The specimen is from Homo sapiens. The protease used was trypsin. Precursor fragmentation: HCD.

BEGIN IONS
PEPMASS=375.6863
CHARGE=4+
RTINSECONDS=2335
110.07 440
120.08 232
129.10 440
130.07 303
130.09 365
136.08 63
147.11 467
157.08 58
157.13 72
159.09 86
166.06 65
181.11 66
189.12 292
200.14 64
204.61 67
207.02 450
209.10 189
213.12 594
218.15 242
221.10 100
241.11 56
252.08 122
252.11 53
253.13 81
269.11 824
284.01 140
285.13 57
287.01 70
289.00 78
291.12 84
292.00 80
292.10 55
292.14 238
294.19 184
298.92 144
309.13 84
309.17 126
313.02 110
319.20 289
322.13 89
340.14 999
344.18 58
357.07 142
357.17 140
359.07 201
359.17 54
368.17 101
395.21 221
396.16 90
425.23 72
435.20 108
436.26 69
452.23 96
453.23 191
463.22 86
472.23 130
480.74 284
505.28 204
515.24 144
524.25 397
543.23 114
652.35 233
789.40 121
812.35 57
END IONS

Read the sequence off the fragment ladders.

With a charge of 4+, the precursor at m/z 375.6863 amounts to 1498.716 Da as a neutral molecule.

y ladder as read from the C-terminus, with water plus a proton (19.018) as the base:
y1 147.11: +128.09 = K
y2 218.15: +71.04 = A
y3 319.20: +101.05 = T
y4 505.28: +186.08 = W
y5 652.35: +147.07 = F
y6 789.40: +137.05 = H
Spacing between the final y ion and MH+: 710.32 = a gap, left open

For the b series, read from the N-terminus and start from a proton (1.007):
b2 269.11: +268.10 = a gap (could be H + M, in either order)
b3 340.14: +71.03 = A
b4 453.23: +113.09 = L/I

Given the precursor mass, the b ion at 453.23 and the y ion at 789.40 break bonds that are 258.10 apart: possibly E + E

So far the sequence reads <gap 268.10>AL<gap 258.10>HFWTAK, with masses in place of the unread parts. Leu and Ile weigh the same, so both are written L.

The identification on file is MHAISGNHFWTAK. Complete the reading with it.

268.10 Da is MH, whose residues add up to 268.099.
258.10 Da is SGN, whose residues add up to 258.096.
Calculated mass 1498.714 Da; observed 1498.716 Da.

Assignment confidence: 99%
Explained peaks:
immonium H	110.07
immonium F	120.08
y1-H2O	129.10
y1-NH3	130.09
y1	147.11
immonium W	159.09
int. HA-CO	181.11
y2-H2O	200.14
int. HA	209.10
y2	218.15
a2	241.11
int. NH	252.11
b2	269.11
int. HF	285.13
int. GNH	309.13
y3	319.20
b3-H2O	322.13
b3	340.14
int. WTA	359.17
y6^2	395.21
int. SGNH	396.16
a4	425.23
int. FWT	435.20
y7^2	452.23
b4	453.23
y8-NH3^2	472.23
y8^2	480.74
y4	505.28
y9^2	524.25
y5	652.35
y6	789.40